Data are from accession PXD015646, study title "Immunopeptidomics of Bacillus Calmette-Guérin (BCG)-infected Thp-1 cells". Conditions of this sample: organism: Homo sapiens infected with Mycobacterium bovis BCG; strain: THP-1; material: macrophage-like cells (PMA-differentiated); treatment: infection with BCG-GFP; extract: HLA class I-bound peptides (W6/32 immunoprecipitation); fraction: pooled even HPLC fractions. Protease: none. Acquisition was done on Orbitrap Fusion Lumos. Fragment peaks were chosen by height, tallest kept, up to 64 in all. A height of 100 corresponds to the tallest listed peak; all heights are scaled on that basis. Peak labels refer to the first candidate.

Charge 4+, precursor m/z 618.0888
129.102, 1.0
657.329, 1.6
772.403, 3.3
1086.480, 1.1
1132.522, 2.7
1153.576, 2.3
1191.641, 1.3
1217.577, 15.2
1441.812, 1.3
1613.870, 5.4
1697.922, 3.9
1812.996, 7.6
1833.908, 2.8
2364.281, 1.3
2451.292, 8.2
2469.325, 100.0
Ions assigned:
2469.33	precursor
1813.00	y16
1613.87	y14
1697.92	b16
772.40	y6
657.33	b6
1441.81	y12
2364.28	b21
Proposed peptide: RKAEGDAKGDKAKVKDEPQRRS
Confidence: tentative
Could also be: none found
Measured neutral mass: 2468.326 Da